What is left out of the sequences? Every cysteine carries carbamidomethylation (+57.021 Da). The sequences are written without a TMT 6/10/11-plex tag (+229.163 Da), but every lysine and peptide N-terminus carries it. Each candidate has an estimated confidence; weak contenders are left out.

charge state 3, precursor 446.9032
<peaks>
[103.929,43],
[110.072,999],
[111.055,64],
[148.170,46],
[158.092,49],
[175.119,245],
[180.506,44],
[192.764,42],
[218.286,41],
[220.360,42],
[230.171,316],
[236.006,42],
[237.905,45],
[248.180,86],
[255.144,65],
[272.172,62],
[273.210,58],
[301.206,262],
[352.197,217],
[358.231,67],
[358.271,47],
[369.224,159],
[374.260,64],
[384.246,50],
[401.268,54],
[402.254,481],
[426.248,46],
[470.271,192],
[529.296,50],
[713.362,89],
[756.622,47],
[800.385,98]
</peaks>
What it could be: {"ATHSGGETPPR": "99%"}
Modified residues: only the fixed ones; Elemental formula: C53[13C]4H92N17[15N]O19; Calculated mass: 1337.6891 Da; Error: -1.0 ppm; Bond coverage: 8 of 10; Protein match: Myosin light chain kinase 3 (MYLK3, Q32MK0); Observed mass: 1337.688 Da
What each peak is:
<peaks>
[103.929,43] n/a,
[110.072,999] imm. H,
[111.055,64] n/a,
[148.170,46] n/a,
[158.092,49] y1-17,
[175.119,245] y1,
[180.506,44] n/a,
[192.764,42] n/a,
[218.286,41] n/a,
[220.360,42] n/a,
[230.171,316] intact tag,
[236.006,42] n/a,
[237.905,45] n/a,
[248.180,86] n/a,
[255.144,65] y2-17,
[272.172,62] y2,
[273.210,58] a1,
[301.206,262] b1,
[352.197,217] y3-17,
[358.231,67] n/a,
[358.271,47] n/a,
[369.224,159] y3,
[374.260,64] a2,
[384.246,50] b2-18,
[401.268,54] n/a,
[402.254,481] b2,
[426.248,46] n/a,
[470.271,192] y4,
[529.296,50] n/a,
[713.362,89] y7,
[756.622,47] n/a,
[800.385,98] y8
</peaks>

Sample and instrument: The sample derives from Homo sapiens. Recorded for this sample: material: lysate mix of HEK293, K-562, HepG2 cells and placenta; method: kinobeads pull-down, TMT labelled. The proteins had been digested by trypsin.